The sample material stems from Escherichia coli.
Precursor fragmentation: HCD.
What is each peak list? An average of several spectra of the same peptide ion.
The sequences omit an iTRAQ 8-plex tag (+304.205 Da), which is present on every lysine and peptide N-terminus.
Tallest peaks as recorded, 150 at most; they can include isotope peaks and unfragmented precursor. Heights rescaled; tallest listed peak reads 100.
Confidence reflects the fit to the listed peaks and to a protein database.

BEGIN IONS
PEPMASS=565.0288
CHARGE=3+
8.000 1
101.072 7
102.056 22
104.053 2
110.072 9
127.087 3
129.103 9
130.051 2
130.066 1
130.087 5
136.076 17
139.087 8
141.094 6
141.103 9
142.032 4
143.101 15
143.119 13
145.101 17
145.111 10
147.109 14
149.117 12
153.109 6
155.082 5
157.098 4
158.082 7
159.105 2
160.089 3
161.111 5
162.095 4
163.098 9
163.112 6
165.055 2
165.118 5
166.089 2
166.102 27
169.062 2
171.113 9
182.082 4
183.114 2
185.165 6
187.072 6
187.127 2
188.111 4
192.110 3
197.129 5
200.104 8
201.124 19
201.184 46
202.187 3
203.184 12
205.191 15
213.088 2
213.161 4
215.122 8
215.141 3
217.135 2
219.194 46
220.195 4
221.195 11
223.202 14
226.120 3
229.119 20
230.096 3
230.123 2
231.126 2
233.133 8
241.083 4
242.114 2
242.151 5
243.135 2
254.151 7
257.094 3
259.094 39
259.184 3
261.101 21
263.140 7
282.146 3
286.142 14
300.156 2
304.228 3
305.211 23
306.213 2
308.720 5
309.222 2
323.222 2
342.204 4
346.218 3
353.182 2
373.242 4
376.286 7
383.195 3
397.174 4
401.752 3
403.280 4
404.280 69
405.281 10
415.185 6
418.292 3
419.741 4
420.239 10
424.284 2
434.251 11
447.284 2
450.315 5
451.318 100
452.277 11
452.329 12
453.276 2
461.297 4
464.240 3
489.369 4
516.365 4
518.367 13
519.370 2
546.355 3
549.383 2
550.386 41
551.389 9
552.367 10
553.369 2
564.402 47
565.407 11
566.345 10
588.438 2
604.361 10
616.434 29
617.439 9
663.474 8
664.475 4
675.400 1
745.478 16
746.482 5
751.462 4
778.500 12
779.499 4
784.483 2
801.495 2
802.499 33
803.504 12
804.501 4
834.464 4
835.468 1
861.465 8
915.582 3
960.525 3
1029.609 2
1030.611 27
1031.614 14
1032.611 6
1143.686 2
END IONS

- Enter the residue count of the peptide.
  Its length is 10 residues.

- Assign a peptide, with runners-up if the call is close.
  {"VIVEGIN(+0.98)LVK": 0.99}

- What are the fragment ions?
  451.32 y1, 550.39 y2, 663.47 y3, 778.50 y4, 404.28 b1, 616.43 b3, 745.48 b4, 802.50 b5, 915.58 b6, 1030.61 b7, 1143.69 b8, 784.48 b5-H2O, 376.29 a1, 489.37 a2, 588.44 a3, 282.15 int. EGI-H2O, 286.14 int. VEG, 300.16 int. EGI, 342.20 int. IVE, 415.19 int. EGIN(+0.98), 102.06 imm(E), 305.21 cleaved tag, 306.21 cleaved tag isotope, 405.28 b1 isotope, 452.33 y1 isotope, 551.39 y2 isotope, 617.44 b3 isotope, 664.48 y3 isotope, 746.48 b4 isotope, 779.50 y4 isotope, 803.50 b5 isotope, 804.50 b5 2nd isotope, 1031.61 b7 isotope, 1032.61 b7 2nd isotope

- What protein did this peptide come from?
  Large ribosomal subunit protein uL24 (rplX, P60624), residues 34 to 43.

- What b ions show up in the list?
  b1, b3, b4, b5, b6, b7 and b8.